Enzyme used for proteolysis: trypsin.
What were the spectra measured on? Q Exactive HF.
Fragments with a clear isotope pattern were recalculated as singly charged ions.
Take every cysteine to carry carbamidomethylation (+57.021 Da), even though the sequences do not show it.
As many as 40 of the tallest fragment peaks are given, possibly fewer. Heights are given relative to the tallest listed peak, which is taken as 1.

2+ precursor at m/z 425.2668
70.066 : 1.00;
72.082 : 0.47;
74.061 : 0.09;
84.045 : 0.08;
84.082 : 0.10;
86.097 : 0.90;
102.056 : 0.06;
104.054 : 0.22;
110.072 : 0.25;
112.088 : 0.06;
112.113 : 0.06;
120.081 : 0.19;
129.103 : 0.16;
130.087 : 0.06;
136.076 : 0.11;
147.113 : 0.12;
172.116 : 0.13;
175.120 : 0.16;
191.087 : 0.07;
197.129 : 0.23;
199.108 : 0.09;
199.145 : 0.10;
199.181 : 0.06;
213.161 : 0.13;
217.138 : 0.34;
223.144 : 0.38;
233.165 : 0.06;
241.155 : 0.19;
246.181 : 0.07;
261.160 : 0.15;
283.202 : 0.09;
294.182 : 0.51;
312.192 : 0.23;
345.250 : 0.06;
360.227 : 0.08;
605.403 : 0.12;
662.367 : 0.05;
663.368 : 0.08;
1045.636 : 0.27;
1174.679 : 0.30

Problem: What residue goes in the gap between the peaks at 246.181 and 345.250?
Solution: gap=99.069; residue=valine (V); residue mass=99.068

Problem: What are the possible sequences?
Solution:
1. MIFIVVK [0.95]

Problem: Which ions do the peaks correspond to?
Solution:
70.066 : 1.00 unassigned;
72.082 : 0.47 imm V;
74.061 : 0.09 unassigned;
84.045 : 0.08 unassigned;
84.082 : 0.10 imm K-NH3;
86.097 : 0.90 imm L/I;
102.056 : 0.06 unassigned;
104.054 : 0.22 imm M;
110.072 : 0.25 unassigned;
112.088 : 0.06 unassigned;
112.113 : 0.06 unassigned;
120.081 : 0.19 imm F;
129.103 : 0.16 y(1)-H2O;
130.087 : 0.06 y(1)-NH3;
136.076 : 0.11 unassigned;
147.113 : 0.12 y(1);
172.116 : 0.13 unassigned;
175.120 : 0.16 unassigned;
191.087 : 0.07 unassigned;
197.129 : 0.23 unassigned;
199.108 : 0.09 unassigned;
199.145 : 0.10 unassigned;
199.181 : 0.06 unassigned;
213.161 : 0.13 unassigned;
217.138 : 0.34 a(2);
223.144 : 0.38 unassigned;
233.165 : 0.06 unassigned;
241.155 : 0.19 unassigned;
246.181 : 0.07 y(2);
261.160 : 0.15 unassigned;
283.202 : 0.09 unassigned;
294.182 : 0.51 unassigned;
312.192 : 0.23 unassigned;
345.250 : 0.06 y(3);
360.227 : 0.08 internal FIV;
605.403 : 0.12 y(5);
662.367 : 0.05 unassigned;
663.368 : 0.08 unassigned;
1045.636 : 0.27 unassigned;
1174.679 : 0.30 unassigned